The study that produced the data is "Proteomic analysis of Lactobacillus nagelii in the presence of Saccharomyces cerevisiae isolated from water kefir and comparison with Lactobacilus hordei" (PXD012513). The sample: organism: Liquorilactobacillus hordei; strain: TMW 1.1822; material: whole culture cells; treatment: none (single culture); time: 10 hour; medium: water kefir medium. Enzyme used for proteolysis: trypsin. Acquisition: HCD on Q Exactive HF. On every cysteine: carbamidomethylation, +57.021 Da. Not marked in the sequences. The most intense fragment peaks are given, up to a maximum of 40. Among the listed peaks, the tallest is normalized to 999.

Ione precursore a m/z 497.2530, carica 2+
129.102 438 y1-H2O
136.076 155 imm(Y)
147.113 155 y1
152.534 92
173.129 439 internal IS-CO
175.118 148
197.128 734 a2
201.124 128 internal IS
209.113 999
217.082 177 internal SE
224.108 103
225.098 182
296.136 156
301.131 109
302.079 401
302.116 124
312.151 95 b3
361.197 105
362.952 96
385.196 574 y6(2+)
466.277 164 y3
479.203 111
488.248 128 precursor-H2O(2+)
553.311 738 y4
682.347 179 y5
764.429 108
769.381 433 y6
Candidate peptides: {"[Gln->pyro-Glu]-QISESYRK": "very strong, 99%"}
Chemical formula: C43H68N12O15
Monoisotopic mass: 992.4927 Da
Matched intensity: 62%
Bond coverage: 5 of 7
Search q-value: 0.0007
From protein: Isoleucine--tRNA ligase (ileS, A0A3Q8CCH4)
Organism: Liquorilactobacillus hordei
Order not fixed by the main ion series: Q1-I2, Y6-R7